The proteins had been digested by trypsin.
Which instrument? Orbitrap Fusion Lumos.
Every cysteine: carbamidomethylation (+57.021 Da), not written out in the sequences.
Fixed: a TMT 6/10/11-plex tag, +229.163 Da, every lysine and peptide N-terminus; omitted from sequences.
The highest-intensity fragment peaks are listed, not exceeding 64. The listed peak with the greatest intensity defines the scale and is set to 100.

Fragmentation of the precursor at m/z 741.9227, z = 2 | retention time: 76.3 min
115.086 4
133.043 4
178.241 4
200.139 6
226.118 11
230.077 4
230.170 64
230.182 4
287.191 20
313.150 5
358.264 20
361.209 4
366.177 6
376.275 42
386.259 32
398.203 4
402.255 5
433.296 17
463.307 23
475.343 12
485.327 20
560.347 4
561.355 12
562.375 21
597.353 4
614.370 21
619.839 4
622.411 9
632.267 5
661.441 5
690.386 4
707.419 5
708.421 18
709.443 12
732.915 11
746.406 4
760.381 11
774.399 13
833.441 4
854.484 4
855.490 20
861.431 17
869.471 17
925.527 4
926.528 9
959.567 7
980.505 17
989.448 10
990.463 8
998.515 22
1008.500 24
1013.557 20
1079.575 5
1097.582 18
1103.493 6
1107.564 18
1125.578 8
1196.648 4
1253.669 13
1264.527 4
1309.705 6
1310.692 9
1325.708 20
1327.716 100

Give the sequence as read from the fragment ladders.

The precursor at m/z 741.9227 with charge 2+ has a neutral mass of 1481.831 Da.

y series, read from the C-terminus, beginning at water plus a proton (19.018):
y1 376.275: +357.257 = K(+229.16)
y2 475.343: +99.068 = V
y3 622.411: +147.068 = F
y4 709.443: +87.032 = S
y5 869.471: +160.028 = C(+57.02)
y6 998.515: +129.044 = E
y7 1097.582: +99.067 = V
y8 1196.648: +99.066 = V
Step from the last y ion to MH+: 286.19 = G with the terminal +229.16

b ladder from the N-terminus, baseline proton = 1.007:
b1 287.191: +286.184 = G with the terminal +229.16
b2 386.259: +99.068 = V
b3 485.327: +99.068 = V
b4 614.370: +129.043 = E
b5 774.399: +160.029 = C(+57.02)
b6 861.431: +87.032 = S
b7 1008.500: +147.069 = F
b8 1107.564: +99.064 = V
(MH+ - H2O) less the final b ion: 357.26 = K(+229.16)

For the matched peptide, GVVECSFVK, the calculated mass is 1481.832 Da.

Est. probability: 99%
Interpreted peaks:
C(cam) immonium	133.04
intact tag	230.17
b1+	287.19
a2+	358.26
y1+	376.28
b2+	386.26
y2+	475.34
b3+	485.33
b4+	614.37
y3+	622.41
y4+	709.44
p-H2O++	732.92
a5+	746.41
b5+	774.40
a6+	833.44
b6+	861.43
y5+	869.47
y6-H2O+	980.51
y6+	998.52
b7+	1008.50
y7-H2O+	1079.58
y7+	1097.58
b8+	1107.56
y8+	1196.65